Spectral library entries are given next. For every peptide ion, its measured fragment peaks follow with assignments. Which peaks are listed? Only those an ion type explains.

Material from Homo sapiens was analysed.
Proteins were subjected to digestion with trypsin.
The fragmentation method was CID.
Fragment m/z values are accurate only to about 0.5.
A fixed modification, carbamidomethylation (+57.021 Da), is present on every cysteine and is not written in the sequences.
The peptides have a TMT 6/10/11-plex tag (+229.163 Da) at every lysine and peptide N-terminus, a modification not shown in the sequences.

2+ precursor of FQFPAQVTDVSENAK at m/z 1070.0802
	349.13 [7] a1
	376.27 [20] y1
	447.30 [9] y2
	477.17 [10] a2
	505.12 [55] b2
	506.10 [7] b2 M+1
	561.24 [26] y3
	562.27 [4] y3 M+1
	624.29 [40] a3
	652.22 [59] b3
	653.37 [13] b3 M+1
	690.34 [10] y4
	777.32 [37] y5
	778.34 [7] y5 M+1
	820.37 [19] b5
	876.34 [82] y6
	877.34 [17] y6 M+1
	948.37 [25] b6
	949.36 [5] b6 M+1
	991.45 [21] y7
	992.61 [10] y7 M+1
	1047.52 [33] b7
	1048.54 [11] b7 M+1
	1092.51 [33] y8
	1093.47 [7] y8 M+1
	1148.75 [10] b8
	1191.70 [20] y9
	1192.81 [6] y9 M+1
	1246.54 [4] b9-17
	1263.58 [58] b9
	1264.51 [23] b9 M+1
	1302.70 [7] y10-17
	1319.56 [8] y10
	1362.65 [16] b10
	1363.64 [7] b10 M+1
	1390.68 [8] y11
	1391.80 [5] y11 M+1
	1449.87 [6] b11
	1450.89 [4] b11 M+1
	1469.64 [6] y12-18
	1470.77 [7] y12-17
	1487.90 [100] y12
	1488.79 [42] y12 M+1
	1578.86 [14] b12
	1579.79 [5] b12 M+1
	1634.90 [26] y13
	1635.96 [9] y13 M+1
	1692.95 [7] b13
	1745.78 [10] b14-18 or y14-17
	1762.91 [6] y14
	1763.94 [13] b14
	1765.03 [9] b14 M+1
How sure: secure, 99%

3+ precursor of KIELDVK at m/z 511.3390
	294.37 [11] b1^2
	350.77 [10] b2^2
	376.31 [16] y1
	377.35 [2] y1 M+1
	415.40 [61] b3^2
	471.95 [14] b4^2
	475.28 [57] y2
	476.31 [10] y2 M+1
	505.45 [8] p-18^3
	529.52 [100] b5^2
	579.04 [10] b6^2
	590.31 [15] y3
	591.36 [3] y3 M+1
	703.39 [21] y4
	704.54 [4] y4 M+1
	832.34 [6] y5
	833.40 [2] y5 M+1
	945.40 [4] y6
	1057.47 [4] b5
	1058.53 [2] b5 M+1
How sure: secure, 99%

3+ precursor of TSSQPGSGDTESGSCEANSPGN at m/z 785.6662
	287.20 [45] y3
	356.11 [3] y4-18
	374.18 [26] y4
	470.10 [3] y5-18
	488.01 [8] y5
	505.24 [5] b3
	559.18 [6] y6
	574.32 [9] b10^2
	615.27 [3] b4-18
	629.68 [13] b11-18^2
	633.25 [93] b4
	634.28 [16] b4 M+1
	638.72 [9] b11^2
	682.31 [13] b12^2
	688.10 [8] y7
	689.11 [3] y7 M+1
	848.11 [7] y8
	849.03 [2] y8 M+1
	934.21 [9] b17^2
	935.09 [12] y9
	991.21 [16] b18^2
	1035.11 [100] b19^2
	1046.38 [6] b9
	1079.32 [16] y11
	1080.30 [4] y11 M+1
	1147.42 [3] b10
	1276.54 [7] b11
	1277.40 [3] b11 M+1
How sure: secure, 99%